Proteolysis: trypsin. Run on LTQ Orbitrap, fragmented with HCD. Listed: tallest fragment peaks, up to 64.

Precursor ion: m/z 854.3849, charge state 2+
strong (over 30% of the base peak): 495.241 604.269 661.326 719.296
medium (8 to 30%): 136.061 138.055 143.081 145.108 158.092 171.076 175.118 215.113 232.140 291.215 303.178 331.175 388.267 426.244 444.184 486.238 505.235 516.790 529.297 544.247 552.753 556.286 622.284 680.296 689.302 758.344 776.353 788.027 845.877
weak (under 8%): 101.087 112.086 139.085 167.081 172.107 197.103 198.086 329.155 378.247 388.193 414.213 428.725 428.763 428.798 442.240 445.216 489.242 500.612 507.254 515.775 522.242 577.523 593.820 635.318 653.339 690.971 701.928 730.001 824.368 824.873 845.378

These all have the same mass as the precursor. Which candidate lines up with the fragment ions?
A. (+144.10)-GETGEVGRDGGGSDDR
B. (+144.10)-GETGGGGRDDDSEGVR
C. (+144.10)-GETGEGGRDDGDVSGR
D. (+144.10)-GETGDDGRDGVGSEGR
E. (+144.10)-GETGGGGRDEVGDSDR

(+144.10)-GETGDDGRDGVGSEGR, labeled D.

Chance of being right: 0.99
Annotation: 495.241: y10++ | 661.326: y7 | 604.269: b5 | 719.296: b6 | 552.753: y11++ | 232.140: y2 | 689.302: y14++ | 303.178: a2 | 158.092: y1-NH3 | 845.877: p-NH3++ | 505.235: y5 | 486.238: y10-H2O++ | 145.108: whole tag | 758.344: y8-H2O | 331.175: b2 | 215.113: y2-NH3 | 444.184: int DDGR | 776.353: y8 | 175.118: y1 | 680.296: y14-H2O++ | 489.242: b4 | 112.086: Imm-R-NH3 | 414.213: b3-H2O | 845.378: p-H2O++ | 329.155: int DGR